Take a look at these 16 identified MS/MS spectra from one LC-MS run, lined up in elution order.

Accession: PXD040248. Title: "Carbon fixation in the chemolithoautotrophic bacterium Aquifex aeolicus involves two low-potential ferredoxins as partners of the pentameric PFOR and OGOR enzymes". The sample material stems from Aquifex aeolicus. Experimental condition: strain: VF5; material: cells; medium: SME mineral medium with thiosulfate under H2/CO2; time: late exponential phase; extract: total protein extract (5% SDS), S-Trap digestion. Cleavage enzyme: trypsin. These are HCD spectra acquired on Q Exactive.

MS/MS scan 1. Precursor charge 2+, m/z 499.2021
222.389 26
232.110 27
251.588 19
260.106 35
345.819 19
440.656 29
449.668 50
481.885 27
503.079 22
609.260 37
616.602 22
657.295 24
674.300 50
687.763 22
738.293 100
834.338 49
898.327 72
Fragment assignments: y5 at 609.260, y6 at 738.293, y7 at 898.327, y7++ at 449.668, b2 at 260.106, y6-CH4SO at 674.300, a2 at 232.110
Candidate sequences:
1) VC[+57.0215]EEGM[+15.9949]EK [90%]
Elemental formula: C38H64N10O17S2
Calculated monoisotopic mass: 996.3892 Da
Mass error: +0.4 ppm

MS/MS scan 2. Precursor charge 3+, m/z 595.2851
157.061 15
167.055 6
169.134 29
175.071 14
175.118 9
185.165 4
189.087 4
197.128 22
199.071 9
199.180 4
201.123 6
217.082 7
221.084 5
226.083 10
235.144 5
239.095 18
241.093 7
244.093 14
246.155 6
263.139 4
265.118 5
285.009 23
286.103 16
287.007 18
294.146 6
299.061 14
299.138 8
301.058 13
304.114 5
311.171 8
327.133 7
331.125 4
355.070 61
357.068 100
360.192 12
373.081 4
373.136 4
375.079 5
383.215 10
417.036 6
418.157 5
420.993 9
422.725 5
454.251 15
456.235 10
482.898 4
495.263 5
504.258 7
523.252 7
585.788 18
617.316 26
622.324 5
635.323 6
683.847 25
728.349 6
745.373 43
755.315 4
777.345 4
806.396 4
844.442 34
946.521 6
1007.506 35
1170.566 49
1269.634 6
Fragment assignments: y1 at 175.118, y2 at 246.155, y3 at 383.215, y4 at 454.251, y5 at 617.316, y6 at 745.373, y7 at 844.442, y7++ at 422.725, y8 at 1007.506, y8++ at 504.258, y9 at 1170.566, y9++ at 585.788, y10 at 1269.634, y10++ at 635.323, y11++ at 683.847, b2 at 175.071, b3 at 304.114, b4 at 418.157, b7 at 777.345, y6-NH3 at 728.349, b2-H2O at 157.061, b3-H2O at 286.103, internal-PV-CO at 169.134, internal-SE-CO at 189.087, internal-PV at 197.128, internal-SE-H2O at 199.071, internal-SE at 217.082, internal-EN-H2O at 226.083, internal-VY-CO at 235.144, internal-EN at 244.093, internal-VY at 263.139, internal-YY-CO at 299.138, internal-NPV at 311.171, internal-YY at 327.133, internal-SEN at 331.125, internal-PVY at 360.192, internal-PVYY at 523.252, internal-PVYYV at 622.324
Candidate sequences:
1) SSENPVYYVQYAHAR [99%]
Elemental formula: C80H114N22O25
Calculated monoisotopic mass: 1782.8325 Da
Mass error: +0.5 ppm

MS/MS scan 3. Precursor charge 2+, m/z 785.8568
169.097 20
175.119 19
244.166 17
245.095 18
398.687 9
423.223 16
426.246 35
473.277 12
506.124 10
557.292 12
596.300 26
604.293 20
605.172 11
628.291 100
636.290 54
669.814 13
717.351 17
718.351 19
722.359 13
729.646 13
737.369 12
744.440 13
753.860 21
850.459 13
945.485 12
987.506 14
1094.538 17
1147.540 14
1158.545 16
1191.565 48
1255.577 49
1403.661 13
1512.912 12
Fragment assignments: y1 at 175.119, y4 at 426.246, y5 at 557.292, y10 at 1158.545, y11 at 1255.577, y11++ at 628.291, b2 at 169.097, parent-CH4SO++ at 753.860, internal-PPID at 423.223
Candidate sequences:
1) APM[+15.9949]PPIDM[+15.9949]EMPPGR [85%]
Elemental formula: C66H107N17O21S3
Calculated monoisotopic mass: 1569.6990 Da
Mass error: +0.1 ppm

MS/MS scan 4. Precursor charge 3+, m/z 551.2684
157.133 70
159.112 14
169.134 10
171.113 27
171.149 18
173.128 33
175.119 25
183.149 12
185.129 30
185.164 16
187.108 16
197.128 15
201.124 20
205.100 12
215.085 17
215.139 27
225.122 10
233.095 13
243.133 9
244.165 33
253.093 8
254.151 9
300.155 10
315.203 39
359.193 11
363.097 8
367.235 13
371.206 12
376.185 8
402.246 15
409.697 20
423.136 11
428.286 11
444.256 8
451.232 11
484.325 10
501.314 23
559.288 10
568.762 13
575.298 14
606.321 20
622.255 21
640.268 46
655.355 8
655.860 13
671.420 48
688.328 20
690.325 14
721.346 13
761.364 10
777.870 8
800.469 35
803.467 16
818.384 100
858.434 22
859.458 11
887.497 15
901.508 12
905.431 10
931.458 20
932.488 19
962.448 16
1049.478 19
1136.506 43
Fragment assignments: y1 at 175.119, y4 at 606.321, y5 at 721.346, y6 at 818.384, y6++ at 409.697, y7 at 905.431, y8 at 962.448, y9 at 1049.478, y10 at 1136.506, y10++ at 568.762, b2 at 185.129, b10 at 931.458, a2 at 157.133
Candidate sequences:
1) AIMTVSSGSPDFFHR [99%]
Elemental formula: C73H110N20O22S
Calculated monoisotopic mass: 1650.7824 Da
Mass error: +0.6 ppm
Looks chimeric with: VSC[+57.0215]DFLIGADGFHSK (3+), giving b2 at 187.108, y3 at 371.206, y5 at 575.298, y6 at 690.325, y7 at 761.364

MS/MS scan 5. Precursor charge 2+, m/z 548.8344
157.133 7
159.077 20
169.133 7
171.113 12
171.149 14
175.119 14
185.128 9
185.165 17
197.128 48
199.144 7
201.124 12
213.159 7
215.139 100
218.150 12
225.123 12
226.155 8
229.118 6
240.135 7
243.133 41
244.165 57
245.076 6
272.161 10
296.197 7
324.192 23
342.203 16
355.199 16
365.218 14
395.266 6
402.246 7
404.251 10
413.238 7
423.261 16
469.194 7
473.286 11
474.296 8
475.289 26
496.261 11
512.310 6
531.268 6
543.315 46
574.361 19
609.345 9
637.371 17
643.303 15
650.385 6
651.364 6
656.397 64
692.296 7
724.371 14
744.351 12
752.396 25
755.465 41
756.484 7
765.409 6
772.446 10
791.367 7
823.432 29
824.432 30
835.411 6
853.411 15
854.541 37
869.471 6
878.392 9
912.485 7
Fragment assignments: y2 at 244.165, y5 at 543.315, y5++ at 272.161, y6 at 656.397, y7 at 755.465, y8 at 854.541, b2 at 243.133, b3 at 342.203, y2-H2O at 226.155, y3-H2O at 355.199, b2-H2O at 225.123, b3-H2O at 324.192, b4-H2O at 423.261, a2 at 215.139, internal-LG at 171.113, internal-VV-CO at 171.149, internal-IV-CO at 185.165, internal-VV at 199.144, internal-IV at 213.159, internal-LGLE at 413.238
Candidate sequences:
1) EIVVLGLEPK [99%]
Elemental formula: C51H89N11O15
Calculated monoisotopic mass: 1095.6540 Da
Mass error: +0.3 ppm

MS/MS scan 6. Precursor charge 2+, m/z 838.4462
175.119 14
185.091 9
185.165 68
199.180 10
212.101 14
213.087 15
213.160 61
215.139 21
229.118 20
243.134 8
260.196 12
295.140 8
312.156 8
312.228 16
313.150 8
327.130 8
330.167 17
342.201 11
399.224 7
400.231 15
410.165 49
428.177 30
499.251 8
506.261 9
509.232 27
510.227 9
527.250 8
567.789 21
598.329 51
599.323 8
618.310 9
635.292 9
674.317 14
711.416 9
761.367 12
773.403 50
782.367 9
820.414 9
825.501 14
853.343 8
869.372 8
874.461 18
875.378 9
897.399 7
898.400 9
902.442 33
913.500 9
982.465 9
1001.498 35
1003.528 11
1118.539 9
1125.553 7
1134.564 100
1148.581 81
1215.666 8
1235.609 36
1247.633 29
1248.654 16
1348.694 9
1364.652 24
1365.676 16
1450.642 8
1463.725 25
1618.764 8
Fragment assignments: y2 at 260.196, y6 at 761.367, y7 at 874.461, y9 at 1134.564, y9++ at 567.789, y10 at 1235.609, y10++ at 618.310, y11 at 1364.652, y12 at 1463.725, b2 at 213.160, b3 at 312.228, y11-NH3++ at 674.317, a2 at 185.165, internal-VET-H2O at 312.156, internal-VET at 330.167, internal-IVE at 342.201
Candidate sequences:
1) VIVETPYLNEEEIK [99%]
Elemental formula: C76H122N16O26
Calculated monoisotopic mass: 1674.8716 Da
Mass error: +3.7 ppm
Looks chimeric with: DPNTVFVEGPEETLK (2+), giving b2 at 213.087, b3 at 327.130, b4 at 428.177, y7 at 773.403, y8 at 902.442, y10 at 1148.581, y12 at 1348.694

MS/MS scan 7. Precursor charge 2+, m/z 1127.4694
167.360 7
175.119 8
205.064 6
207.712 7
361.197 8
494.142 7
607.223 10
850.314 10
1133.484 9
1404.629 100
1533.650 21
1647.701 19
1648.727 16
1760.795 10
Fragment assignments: y1 at 175.119, y2 at 361.197, y11 at 1404.629, y13 at 1647.701, y14 at 1760.795, b2 at 205.064, b4 at 494.142, b5 at 607.223, b7 at 850.314
Candidate sequences:
1) GM[+15.9949]EC[+57.0215]LNEPSEEEEETLWR [90%]
Elemental formula: C92H140N24O38S2
Calculated monoisotopic mass: 2252.9202 Da
Mass error: +1.8 ppm

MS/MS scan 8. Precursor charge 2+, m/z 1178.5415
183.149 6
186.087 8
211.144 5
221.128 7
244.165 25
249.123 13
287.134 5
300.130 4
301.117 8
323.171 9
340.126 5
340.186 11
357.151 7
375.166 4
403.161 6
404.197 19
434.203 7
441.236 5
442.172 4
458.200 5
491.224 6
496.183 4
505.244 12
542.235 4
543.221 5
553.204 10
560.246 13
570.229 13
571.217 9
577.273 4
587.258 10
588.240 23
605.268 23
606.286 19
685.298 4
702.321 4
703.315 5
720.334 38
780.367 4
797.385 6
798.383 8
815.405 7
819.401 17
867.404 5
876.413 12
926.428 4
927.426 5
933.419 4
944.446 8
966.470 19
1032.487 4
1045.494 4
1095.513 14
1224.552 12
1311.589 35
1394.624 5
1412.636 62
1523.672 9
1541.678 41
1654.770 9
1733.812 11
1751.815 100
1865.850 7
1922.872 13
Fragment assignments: y2 at 244.165, y3 at 404.197, y4 at 505.244, y5 at 606.286, y6 at 720.334, y7 at 819.401, y8 at 966.470, y9 at 1095.513, y10 at 1224.552, y11 at 1311.589, y12 at 1412.636, y13 at 1541.678, y14 at 1654.770, y15 at 1751.815, y15++ at 876.413, y16 at 1865.850, y17 at 1922.872, b2 at 249.123, b4 at 434.203, b5 at 491.224, b6 at 605.268, b7 at 702.321, b8 at 815.405, b9 at 944.446, b10 at 1045.494, y12-H2O at 1394.624, y13-H2O at 1523.672, y15-H2O at 1733.812, y15-H2O++ at 867.404, b6-H2O at 587.258, b6-NH3 at 588.240, b7-NH3 at 685.298, b8-NH3 at 798.383, b9-H2O at 926.428, b9-NH3 at 927.426, a2 at 221.128, a6 at 577.273, internal-PL-CO at 183.149, internal-GQ at 186.087, internal-PL at 211.144, internal-TGQ at 287.134, internal-QGN at 300.130, internal-PLE at 340.186, internal-GQGN at 357.151, internal-PLET at 441.236
Candidate sequences:
1) FTGQGNPLETSEEFVNTTC[+57.0215]PK [99%]
Elemental formula: C101H154N26O37S
Calculated monoisotopic mass: 2355.0689 Da
Mass error: -0.2 ppm

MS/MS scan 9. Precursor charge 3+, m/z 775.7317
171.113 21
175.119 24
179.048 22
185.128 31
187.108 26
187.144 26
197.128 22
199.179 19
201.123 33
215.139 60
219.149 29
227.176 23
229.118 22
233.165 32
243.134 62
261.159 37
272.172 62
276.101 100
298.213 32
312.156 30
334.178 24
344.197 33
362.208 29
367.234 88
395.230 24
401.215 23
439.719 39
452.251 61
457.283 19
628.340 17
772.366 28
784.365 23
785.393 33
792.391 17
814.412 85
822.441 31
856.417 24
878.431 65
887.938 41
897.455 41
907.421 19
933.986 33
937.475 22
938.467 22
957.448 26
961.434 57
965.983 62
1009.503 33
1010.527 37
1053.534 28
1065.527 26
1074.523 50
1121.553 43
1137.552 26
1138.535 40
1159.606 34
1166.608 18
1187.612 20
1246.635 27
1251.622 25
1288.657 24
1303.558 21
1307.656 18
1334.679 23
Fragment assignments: y7 at 878.431, y7++ at 439.719, y10 at 1159.606, y11 at 1246.635, y15++ at 887.938, y16++ at 937.475, y17++ at 965.983, b4 at 395.230, b5 at 452.251, b13 at 1334.679, y17-CH4SO++ at 933.986, a2 at 197.128, a4 at 367.234
Candidate sequences:
1) [-17.0265]-QIGIGVYDIHSPAIPTKEEM[+15.9949]K [90%]
Elemental formula: C104H165N25O33S
Calculated monoisotopic mass: 2324.1722 Da
Mass error: +0.4 ppm

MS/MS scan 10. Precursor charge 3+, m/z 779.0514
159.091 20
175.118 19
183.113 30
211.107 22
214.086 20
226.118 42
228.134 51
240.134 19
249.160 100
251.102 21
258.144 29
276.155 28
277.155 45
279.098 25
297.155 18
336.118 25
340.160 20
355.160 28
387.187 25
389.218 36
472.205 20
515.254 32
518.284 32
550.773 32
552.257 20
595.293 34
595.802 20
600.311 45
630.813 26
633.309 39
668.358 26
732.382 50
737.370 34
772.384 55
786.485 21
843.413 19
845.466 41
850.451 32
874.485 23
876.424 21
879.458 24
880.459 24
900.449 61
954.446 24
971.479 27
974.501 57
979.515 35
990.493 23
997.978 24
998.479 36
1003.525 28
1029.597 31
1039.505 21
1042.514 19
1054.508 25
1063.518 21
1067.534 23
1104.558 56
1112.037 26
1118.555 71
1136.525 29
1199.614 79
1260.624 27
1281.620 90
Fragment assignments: y2 at 276.155, y4 at 518.284, y5 at 633.309, y6 at 732.382, y7 at 845.466, y8 at 974.501, y10 at 1199.614, y10++ at 600.311, y17++ at 1054.508, b2 at 228.134, b4 at 472.205, b9 at 1136.525, y2-H2O at 258.144, y3-H2O at 387.187, b2-NH3 at 211.107, b8-H2O at 971.479, b14-NH3++ at 843.413, internal-PQE at 355.160
Candidate sequences:
1) INEDLKEFM[+15.9949]PQEIVDLEEK [99%]
Elemental formula: C102H163N23O37S
Calculated monoisotopic mass: 2334.1301 Da
Mass error: +1.0 ppm

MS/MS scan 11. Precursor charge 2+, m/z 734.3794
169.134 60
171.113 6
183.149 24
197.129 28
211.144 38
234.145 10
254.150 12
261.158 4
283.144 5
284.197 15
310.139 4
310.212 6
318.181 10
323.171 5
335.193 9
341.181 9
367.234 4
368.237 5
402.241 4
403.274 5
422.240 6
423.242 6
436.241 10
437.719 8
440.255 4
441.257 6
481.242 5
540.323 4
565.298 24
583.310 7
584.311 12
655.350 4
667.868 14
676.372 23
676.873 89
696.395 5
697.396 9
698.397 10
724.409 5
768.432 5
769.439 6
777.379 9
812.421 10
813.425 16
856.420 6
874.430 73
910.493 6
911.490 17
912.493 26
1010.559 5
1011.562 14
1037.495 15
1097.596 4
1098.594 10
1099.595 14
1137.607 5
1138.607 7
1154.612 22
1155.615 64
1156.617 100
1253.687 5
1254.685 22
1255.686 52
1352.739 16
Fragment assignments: y5 at 565.298, y7 at 777.379, y8 at 874.430, y8++ at 437.719, y9 at 1037.495, b2 at 171.113, b3 at 284.197, y8-H2O at 856.420
Candidate sequences:
1) LGLFYPPDPSSFK [90%]
Elemental formula: C72H102N14O19
Calculated monoisotopic mass: 1466.7446 Da
Mass error: -0.2 ppm

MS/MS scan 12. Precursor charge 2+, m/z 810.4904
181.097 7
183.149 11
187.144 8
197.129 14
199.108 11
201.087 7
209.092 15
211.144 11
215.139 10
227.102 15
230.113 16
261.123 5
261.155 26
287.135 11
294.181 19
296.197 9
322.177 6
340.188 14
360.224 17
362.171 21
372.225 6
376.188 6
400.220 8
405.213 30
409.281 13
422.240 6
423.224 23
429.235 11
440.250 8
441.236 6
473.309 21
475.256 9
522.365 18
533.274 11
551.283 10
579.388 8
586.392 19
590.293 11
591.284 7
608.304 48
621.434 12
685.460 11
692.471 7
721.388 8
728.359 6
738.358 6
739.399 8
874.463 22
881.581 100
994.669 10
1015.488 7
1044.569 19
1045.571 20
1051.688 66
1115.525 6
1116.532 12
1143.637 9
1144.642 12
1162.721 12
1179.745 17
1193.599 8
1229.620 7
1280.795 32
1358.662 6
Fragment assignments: y2 at 261.155, y3 at 360.224, y4 at 473.309, y5 at 586.392, y6 at 685.460, y8 at 881.581, y9 at 994.669, y10 at 1051.688, y11 at 1179.745, y12 at 1280.795, b2 at 227.102, b3 at 340.188, b4 at 441.236, b7 at 739.399, y11-NH3 at 1162.721, b2-H2O at 209.092, b3-H2O at 322.177, b4-H2O at 423.224, b5-H2O at 551.283, b6-H2O at 608.304, b7-H2O at 721.388, a2 at 199.108, internal-PI-CO at 183.149, internal-IT-CO at 187.144, internal-PV at 197.129, internal-PI at 211.144, internal-IT at 215.139, internal-TQ at 230.113, internal-TQG at 287.135, internal-PVV at 296.197, internal-ITQG at 400.220, internal-LPVV at 409.281, internal-PITQ at 440.250, internal-PVVLL at 522.365, internal-PVVLLV at 621.434
Candidate sequences:
1) EPITQGLPVVLLVNK [99%]
Elemental formula: C75H130N18O21
Calculated monoisotopic mass: 1618.9658 Da
Mass error: +0.3 ppm
Looks chimeric with: VDFIVGIGGGSVLDAAK (2+), giving b3 at 362.171, b4 at 475.256, y10 at 874.463, y12 at 1044.569, y13 at 1143.637

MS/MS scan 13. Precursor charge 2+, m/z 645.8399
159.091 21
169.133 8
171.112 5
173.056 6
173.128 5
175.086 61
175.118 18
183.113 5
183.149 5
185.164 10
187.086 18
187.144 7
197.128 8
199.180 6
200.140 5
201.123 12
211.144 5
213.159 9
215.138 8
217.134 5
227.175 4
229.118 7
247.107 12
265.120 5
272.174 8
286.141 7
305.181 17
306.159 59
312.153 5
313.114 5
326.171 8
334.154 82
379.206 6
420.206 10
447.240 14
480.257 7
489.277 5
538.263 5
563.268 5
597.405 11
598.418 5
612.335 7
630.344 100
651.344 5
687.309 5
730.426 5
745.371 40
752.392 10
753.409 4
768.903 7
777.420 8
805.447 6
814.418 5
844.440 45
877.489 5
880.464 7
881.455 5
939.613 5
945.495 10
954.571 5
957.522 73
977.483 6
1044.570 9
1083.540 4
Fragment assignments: y3 at 305.181, y4 at 420.206, y6 at 630.344, y7 at 745.371, y8 at 844.440, y9 at 957.522, b2 at 334.154, b3 at 447.240, y6-H2O at 612.335, a2 at 306.159, internal-DG at 173.056, internal-PL-CO at 183.149, internal-LV-CO at 185.164, internal-LD-CO at 201.123, internal-PL at 211.144, internal-LV at 213.159, internal-LD at 229.118, internal-LDG at 286.141, internal-VDP at 312.153, internal-DPL at 326.171, immonium W at 159.091
Candidate sequences:
1) FWLVDPLDGTK [99%]
Elemental formula: C62H91N13O17
Calculated monoisotopic mass: 1289.6656 Da
Mass error: -0.3 ppm

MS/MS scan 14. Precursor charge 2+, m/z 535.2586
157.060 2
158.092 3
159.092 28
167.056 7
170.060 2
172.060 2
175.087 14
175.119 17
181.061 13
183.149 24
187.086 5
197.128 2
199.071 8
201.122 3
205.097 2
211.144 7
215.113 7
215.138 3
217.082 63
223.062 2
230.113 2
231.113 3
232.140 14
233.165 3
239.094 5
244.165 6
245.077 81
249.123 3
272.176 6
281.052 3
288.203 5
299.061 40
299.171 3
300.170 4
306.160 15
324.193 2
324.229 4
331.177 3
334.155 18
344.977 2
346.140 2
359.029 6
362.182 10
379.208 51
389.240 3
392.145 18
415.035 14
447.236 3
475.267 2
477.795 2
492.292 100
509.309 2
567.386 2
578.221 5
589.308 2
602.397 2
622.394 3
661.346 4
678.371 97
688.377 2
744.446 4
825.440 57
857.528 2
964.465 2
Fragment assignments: y1 at 175.119, y2 at 232.140, y3 at 379.208, y4 at 492.292, y5 at 678.371, y6 at 825.440, b2 at 245.077, b3 at 392.145, b4 at 578.221, y1-NH3 at 158.092, y2-NH3 at 215.113, y3-NH3 at 362.182, y4-NH3 at 475.267, y5-NH3 at 661.346, y5-NH3++ at 331.177, a2 at 217.082, internal-FG at 205.097, internal-WI-CO at 272.176, internal-WI at 300.170, internal-FW-CO at 306.160, internal-FW at 334.155, internal-FWI at 447.236, immonium W at 159.092
Candidate sequences:
1) DEFWIFGR [99%]
Elemental formula: C52H68N12O13
Calculated monoisotopic mass: 1068.5029 Da
Mass error: -0.2 ppm

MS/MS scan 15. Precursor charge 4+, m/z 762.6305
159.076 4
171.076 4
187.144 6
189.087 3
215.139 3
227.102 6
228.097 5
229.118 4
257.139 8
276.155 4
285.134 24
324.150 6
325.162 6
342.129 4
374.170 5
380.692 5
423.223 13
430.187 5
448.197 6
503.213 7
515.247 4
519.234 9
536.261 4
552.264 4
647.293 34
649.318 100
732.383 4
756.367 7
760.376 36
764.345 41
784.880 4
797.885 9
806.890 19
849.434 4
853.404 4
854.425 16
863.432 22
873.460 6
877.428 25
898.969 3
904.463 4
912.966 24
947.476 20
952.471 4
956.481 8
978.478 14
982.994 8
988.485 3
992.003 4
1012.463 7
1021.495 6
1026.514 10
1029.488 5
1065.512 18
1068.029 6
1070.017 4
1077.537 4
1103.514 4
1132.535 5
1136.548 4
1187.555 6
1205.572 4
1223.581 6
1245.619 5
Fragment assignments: y2 at 276.155, y3 at 423.223, y4 at 552.264, y5 at 649.318, y5++ at 325.162, y6 at 764.345, y7 at 877.428, y8 at 978.478, y9 at 1065.512, y10 at 1136.548, y11 at 1223.581, b2 at 285.134, b3 at 448.197, b4 at 519.234, b5 at 647.293, b5++ at 324.150, b6 at 760.376, b6++ at 380.692, b7 at 873.460, b8 at 988.485, b9 at 1103.514, b13++ at 756.367, b14++ at 806.890, b15++ at 863.432, b16++ at 912.966, b17++ at 956.481, b18++ at 992.003, y11-H2O at 1205.572, b3-H2O at 430.187, b14-H2O++ at 797.885, b15-H2O++ at 854.425, b17-H2O++ at 947.476, b18-H2O++ at 982.994, b19-H2O++ at 1026.514, a2 at 257.139, a6 at 732.383, internal-SA at 159.076, internal-ST-H2O at 171.076, internal-TI-CO at 187.144, internal-ST at 189.087, internal-TI at 215.139, internal-PE at 227.102, internal-ID at 229.118, internal-DPE at 342.129, internal-PEF at 374.170, internal-PEFE at 503.213
Candidate sequences:
1) HFYAQIIDDTIGHTLVSASTLDPEFEK [99%]
Elemental formula: C138H207N33O45
Calculated monoisotopic mass: 3046.4924 Da
Mass error: +0.2 ppm

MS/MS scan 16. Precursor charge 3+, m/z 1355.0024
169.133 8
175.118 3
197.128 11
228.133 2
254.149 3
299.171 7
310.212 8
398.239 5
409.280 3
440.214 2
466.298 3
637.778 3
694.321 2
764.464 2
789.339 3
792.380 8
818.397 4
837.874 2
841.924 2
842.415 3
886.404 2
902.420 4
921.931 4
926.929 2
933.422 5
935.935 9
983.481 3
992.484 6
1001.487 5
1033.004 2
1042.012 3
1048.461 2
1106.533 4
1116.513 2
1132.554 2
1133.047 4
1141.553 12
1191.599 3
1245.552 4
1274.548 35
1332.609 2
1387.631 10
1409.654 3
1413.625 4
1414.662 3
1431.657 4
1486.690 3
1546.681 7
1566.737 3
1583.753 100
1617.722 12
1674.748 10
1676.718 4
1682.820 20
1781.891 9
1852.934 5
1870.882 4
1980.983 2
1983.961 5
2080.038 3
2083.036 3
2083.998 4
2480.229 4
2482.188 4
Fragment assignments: y1 at 175.118, y7 at 818.397, y8 at 933.422, y9 at 1048.461, y11 at 1274.548, y11++ at 637.778, y12 at 1387.631, y12++ at 694.321, y13 at 1486.690, y14 at 1583.753, y14++ at 792.380, y15 at 1682.820, y15++ at 841.924, y16 at 1781.891, y17 at 1852.934, y18 at 1980.983, y19 at 2080.038, b7 at 789.339, b8 at 902.420, b9 at 1001.487, b10 at 1116.513, b11 at 1245.552, b12 at 1332.609, b13 at 1431.657, b14 at 1546.681, b15 at 1617.722, b16 at 1674.748, b16++ at 837.874, b17++ at 886.404, b18 at 1870.882, b18++ at 935.935, b19 at 1983.961, b19++ at 992.484, b20 at 2083.036, b20++ at 1042.012, b22++ at 1141.553, b24 at 2480.229, y14-NH3 at 1566.737, b9-H2O at 983.481, b13-H2O at 1413.625, b18-H2O++ at 926.929, b20-H2O++ at 1033.004, b22-H2O++ at 1132.554, b22-NH3++ at 1133.047, internal-PV-CO at 169.133, internal-PV at 197.128, internal-VQ at 228.133, internal-GPV at 254.149, internal-VQA at 299.171, internal-PVI at 310.212, internal-VQAV at 398.239, internal-PVIV at 409.280
Candidate sequences:
1) FSGC[+57.0215]TVHIVDESVDAGPVIVQAVVPVLPEDDENTLADR [99%]
Elemental formula: C176H280N46O62S
Calculated monoisotopic mass: 4061.9892 Da
Mass error: -0.9 ppm